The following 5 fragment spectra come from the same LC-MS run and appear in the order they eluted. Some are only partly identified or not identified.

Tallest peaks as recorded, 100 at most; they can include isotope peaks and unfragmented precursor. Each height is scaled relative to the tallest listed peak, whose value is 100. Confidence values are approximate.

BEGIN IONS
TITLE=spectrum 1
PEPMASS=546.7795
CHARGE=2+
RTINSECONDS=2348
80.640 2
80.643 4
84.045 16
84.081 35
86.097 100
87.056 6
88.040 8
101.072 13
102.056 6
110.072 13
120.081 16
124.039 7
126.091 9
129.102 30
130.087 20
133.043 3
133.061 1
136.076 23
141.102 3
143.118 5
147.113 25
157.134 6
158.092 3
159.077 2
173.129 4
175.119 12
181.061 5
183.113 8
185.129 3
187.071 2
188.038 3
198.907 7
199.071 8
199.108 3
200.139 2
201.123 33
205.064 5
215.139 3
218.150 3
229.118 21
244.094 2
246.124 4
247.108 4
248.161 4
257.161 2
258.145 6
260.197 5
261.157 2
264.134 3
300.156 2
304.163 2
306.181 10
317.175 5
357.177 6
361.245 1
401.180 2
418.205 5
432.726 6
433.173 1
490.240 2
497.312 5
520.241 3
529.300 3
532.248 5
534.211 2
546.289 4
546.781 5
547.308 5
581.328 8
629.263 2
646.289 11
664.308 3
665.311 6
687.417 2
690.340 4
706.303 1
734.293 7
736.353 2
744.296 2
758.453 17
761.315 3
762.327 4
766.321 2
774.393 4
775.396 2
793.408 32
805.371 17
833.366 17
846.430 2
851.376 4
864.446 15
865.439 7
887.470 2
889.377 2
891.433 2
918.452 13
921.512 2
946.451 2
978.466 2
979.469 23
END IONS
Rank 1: LDAPDEAVIK + a sodium ion in place of a proton (+21.982 Da) (site open)
Match probability: 90%
Precursor neutral mass: 1091.544 Da
Fragment assignments: imm. L/I at 86.10, imm. K-NH3 at 84.08, a2+ at 201.12, y7+ at 793.41, y1-H2O+ at 129.10, y1+ at 147.11, y9+ at 979.47, b2+ at 229.12, y1-NH3+ at 130.09, b8+ at 833.37, a8+ at 805.37, y8+ at 864.45, a9+ at 918.45, imm. D at 88.04, y5+ at 581.33, b7+ at 734.29, y8++ at 432.73, prec++ at 546.78, y2+ at 260.20, internal DA-CO at 159.08, b3+ at 300.16, b9+ at 946.45, internal DA at 187.07, y9++ at 490.24, y8-H2O+ at 846.43, a7+ at 706.30

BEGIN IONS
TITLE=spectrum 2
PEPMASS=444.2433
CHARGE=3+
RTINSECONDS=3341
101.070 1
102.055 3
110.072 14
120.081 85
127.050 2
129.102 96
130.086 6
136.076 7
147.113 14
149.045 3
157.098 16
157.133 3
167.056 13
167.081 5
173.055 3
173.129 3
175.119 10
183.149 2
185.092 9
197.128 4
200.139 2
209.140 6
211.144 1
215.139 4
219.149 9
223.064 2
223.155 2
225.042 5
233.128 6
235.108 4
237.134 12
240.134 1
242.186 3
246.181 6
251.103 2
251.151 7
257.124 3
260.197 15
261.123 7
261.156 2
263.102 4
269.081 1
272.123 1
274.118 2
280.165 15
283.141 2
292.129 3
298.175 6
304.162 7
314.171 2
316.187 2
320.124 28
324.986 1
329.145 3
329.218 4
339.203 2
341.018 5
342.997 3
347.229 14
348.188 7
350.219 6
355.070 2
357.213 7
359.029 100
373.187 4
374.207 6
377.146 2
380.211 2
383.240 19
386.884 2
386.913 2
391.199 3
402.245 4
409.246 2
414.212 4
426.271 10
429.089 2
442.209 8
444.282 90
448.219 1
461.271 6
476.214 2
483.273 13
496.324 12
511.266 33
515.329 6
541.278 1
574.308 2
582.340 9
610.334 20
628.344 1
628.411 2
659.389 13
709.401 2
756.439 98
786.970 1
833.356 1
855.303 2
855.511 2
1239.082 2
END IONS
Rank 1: GVGDFVPYLHVK
Match probability: 99%
Mods: none | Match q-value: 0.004 | Precursor neutral mass: 1329.708 Da
Fragment assignments: y6+ at 756.44, a2+ at 129.10, imm. F at 120.08, internal PYLH at 511.27, internal GDF at 320.12, internal PYLHV at 610.33, y3+ at 383.24, b2+ at 157.10, y1+ at 147.11, imm. H at 110.07, y5+ at 659.39, internal HV at 237.13, y4+ at 496.32, imm. Y at 136.08, internal PY at 261.12, internal LH at 251.15, internal HV-CO at 209.14, y1-NH3+ at 130.09, internal PY-CO at 233.13, internal LHV at 350.22, y2+ at 246.18, internal PYL at 374.21, internal YLH at 414.21, internal DF at 263.10, internal DF-CO at 235.11, internal VP at 197.13, internal GD at 173.06, b4+ at 329.15, y7+ at 855.51, internal LH-CO at 223.16, b5+ at 476.21, internal VGD at 272.12, a5+ at 448.22, y11-H2O++ at 628.34

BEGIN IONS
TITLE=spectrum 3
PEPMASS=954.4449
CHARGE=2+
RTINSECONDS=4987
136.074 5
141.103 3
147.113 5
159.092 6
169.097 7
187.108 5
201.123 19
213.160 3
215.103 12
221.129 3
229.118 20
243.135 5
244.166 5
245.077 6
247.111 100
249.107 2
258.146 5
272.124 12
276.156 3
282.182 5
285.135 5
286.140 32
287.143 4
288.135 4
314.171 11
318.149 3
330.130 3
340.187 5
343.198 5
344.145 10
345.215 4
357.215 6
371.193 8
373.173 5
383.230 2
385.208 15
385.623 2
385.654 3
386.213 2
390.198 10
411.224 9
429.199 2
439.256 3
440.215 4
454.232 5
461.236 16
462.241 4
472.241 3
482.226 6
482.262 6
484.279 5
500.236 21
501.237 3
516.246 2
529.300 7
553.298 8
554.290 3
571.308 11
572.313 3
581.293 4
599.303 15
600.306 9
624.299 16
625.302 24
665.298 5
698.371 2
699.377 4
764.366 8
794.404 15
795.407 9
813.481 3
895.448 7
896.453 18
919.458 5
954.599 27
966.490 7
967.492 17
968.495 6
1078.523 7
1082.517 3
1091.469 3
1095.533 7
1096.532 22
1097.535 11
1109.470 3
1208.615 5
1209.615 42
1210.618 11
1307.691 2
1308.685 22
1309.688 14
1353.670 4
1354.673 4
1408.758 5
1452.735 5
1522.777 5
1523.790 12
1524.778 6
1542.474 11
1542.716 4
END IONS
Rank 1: ASFIDMVDETPAIEAAPM
Match probability: 90%
Mods: none | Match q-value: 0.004 | Precursor neutral mass: 1906.875 Da
Fragment assignments: y2+ at 247.11, b7+ at 764.37, b6+ at 665.30, b3-H2O+ at 288.14, y3+ at 318.15, b10-H2O+ at 1091.47, b5-H2O+ at 516.25

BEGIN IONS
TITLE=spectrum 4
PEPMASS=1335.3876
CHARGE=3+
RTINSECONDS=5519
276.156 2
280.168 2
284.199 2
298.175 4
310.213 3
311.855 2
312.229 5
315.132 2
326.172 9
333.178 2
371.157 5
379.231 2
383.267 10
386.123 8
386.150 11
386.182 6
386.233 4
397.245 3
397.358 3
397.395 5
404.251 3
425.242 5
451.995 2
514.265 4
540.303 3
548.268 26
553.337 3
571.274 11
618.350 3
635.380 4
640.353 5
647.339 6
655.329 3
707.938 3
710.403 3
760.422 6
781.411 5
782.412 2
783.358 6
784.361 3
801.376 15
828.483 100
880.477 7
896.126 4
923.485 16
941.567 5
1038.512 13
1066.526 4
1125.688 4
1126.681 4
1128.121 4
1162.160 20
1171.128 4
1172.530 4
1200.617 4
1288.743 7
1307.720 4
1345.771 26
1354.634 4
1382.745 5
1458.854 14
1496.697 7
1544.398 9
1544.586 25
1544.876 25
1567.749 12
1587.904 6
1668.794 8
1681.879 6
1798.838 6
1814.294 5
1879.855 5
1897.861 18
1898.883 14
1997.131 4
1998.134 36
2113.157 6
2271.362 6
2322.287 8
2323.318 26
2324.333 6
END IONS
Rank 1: SGIQQTGEPASDISPIVPLDPLSLELGYALIPLVDKEK as its M+1 isotope
Match probability: 90%
Mods: none | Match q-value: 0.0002 | Precursor neutral mass: 4003.141 Da (M+1 peak)
Fragment assignments: y7+ at 828.48, y18+ at 1998.13, y12+ at 1345.77, y21+ at 2323.32, y29-NH3++ at 1544.88, y21++ at 1162.16, b8+ at 801.38, y13+ at 1458.85, internal PASDIS at 571.27, internal PLD at 326.17, y11+ at 1288.74, y21+ isotope at 2324.33, y14+ at 1587.90, y19+ at 2113.16, b8-H2O+ at 783.36, internal PASD at 371.16, y8+ at 941.57, internal VPLD at 425.24, b5+ at 514.27, internal PIVPLD at 635.38, y10+ at 1125.69, internal ISP at 298.18, y3+ at 404.25, b8-H2O+ isotope at 784.36, y5+ at 618.35, internal PLSLE at 540.30, internal PIV at 310.21, internal SPIV at 397.25, internal PLVDK at 553.34, internal ISP-H2O at 280.17, y2+ at 276.16

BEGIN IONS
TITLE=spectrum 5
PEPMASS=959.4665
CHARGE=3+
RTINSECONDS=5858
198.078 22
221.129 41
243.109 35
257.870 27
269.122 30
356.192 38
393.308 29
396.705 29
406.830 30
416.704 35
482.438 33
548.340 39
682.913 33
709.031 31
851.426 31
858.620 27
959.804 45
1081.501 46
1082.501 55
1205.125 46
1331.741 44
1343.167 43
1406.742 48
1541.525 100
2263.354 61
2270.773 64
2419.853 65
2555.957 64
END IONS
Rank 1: unassigned
Precursor neutral mass: 2875.378 Da

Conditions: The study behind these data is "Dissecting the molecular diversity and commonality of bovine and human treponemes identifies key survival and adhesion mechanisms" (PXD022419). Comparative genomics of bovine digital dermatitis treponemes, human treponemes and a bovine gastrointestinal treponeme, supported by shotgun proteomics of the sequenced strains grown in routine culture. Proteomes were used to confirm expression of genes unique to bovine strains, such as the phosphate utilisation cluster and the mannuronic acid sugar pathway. Conditions of this sample: organism: Treponema phagedenis; material: cell pellet. The digesting enzyme was trypsin. The spectra were recorded on Q Exactive.